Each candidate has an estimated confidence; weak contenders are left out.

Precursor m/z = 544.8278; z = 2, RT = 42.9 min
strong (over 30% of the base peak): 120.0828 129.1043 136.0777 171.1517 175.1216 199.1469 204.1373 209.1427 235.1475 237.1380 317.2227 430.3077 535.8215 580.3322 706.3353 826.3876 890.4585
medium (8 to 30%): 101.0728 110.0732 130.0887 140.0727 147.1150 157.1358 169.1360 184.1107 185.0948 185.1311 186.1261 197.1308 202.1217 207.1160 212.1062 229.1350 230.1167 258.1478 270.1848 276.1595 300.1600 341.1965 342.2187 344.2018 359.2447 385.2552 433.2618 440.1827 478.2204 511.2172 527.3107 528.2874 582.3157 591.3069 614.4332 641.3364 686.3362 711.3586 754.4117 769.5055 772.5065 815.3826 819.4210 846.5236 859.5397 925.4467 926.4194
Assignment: QTSGTAILLGK (near certain, 99%)
Modifications: none; Precursor error: +15.9 ppm; From protein: ABC transporter ATP-binding protein (BTBSAS_90116, A0A1D2LPR8); Order not shown by the fragments: Q1-T2, G4-T5, A6-I7
Ion assignments: 129.1043 -> y1-H2O; 535.8215 -> parent-H2O^2; 204.1373 -> y2; 430.3077 -> y4; 317.2227 -> y3; 147.1150 -> y1; 859.5397 -> y9; 614.4332 -> y6; 101.0728 -> a1; 641.3364 -> b7-H2O; 212.1062 -> b2-H2O; 772.5065 -> y8; 230.1167 -> b2; 130.0887 -> y1-NH3; 186.1261 -> y2-H2O; 202.1217 -> a2

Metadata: Conditions of this sample: material: bacterial cells; medium: meat simulation medium; time: exponential growth phase. Proteolytic enzyme: trypsin. Setup: Q Exactive HF-X, HCD.